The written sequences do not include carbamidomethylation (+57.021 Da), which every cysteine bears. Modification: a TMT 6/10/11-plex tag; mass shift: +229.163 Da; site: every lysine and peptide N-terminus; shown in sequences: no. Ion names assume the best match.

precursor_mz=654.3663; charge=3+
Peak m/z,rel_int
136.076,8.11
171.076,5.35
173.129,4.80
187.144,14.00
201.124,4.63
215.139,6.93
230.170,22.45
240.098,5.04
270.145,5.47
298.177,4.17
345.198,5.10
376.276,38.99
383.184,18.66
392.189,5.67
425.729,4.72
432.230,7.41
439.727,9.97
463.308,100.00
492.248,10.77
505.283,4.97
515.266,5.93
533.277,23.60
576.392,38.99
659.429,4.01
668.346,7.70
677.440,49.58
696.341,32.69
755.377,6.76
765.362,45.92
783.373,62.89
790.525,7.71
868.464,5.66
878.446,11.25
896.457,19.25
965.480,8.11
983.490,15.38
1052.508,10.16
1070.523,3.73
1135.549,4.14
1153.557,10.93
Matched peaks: {"y1 +K": 376.28, "y2 +S": 463.31, "y3 +L": 576.39, "y4 +T": 677.44, "y5 +L": 790.53, "b1 +D": 345.20, "b2 +S": 432.23, "b3 +T": 533.28, "b4 +Y": 696.34, "b5 +S": 783.37, "b6 +L": 896.46, "b7 +S": 983.49, "b8 +S": 1070.52, "y4-H2O": 659.43, "b3-H2O": 515.27, "b5-H2O": 765.36, "b6-H2O": 878.45, "b7-H2O": 965.48, "b8-H2O": 1052.51, "b9-H2O": 1153.56, "a3": 505.28, "a4": 668.35, "a5": 755.38, "a6": 868.46, "int SL-CO": 173.13, "int TL-CO": 187.14, "int SL": 201.12, "int TL": 215.14, "imm(Y)": 136.08, "cleaved tag": 230.17}
Suggested sequence: DSTYSLSSTLTLSK (0.99)
Modifications: only the fixed ones
Chemical formula: C80[13C]8H147N17[15N]2O30
Monoisotopic mass: 1960.0770 Da
Precursor error: +0.0 ppm
Explained intensity: 89%
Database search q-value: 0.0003
Observed mass: 1960.077 Da

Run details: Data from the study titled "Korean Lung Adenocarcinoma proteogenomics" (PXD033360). The sample was sourced from Homo sapiens. Conditions of this sample: material: lung tissue; clinical group: never-smoker lung adenocarcinoma without EGFR or ALK alteration; extract: tryptic peptides, high-pH reversed-phase fraction, global proteome; fraction: 11. The proteins were cleaved with trypsin. Instrument: Q Exactive (fragmentation by HCD).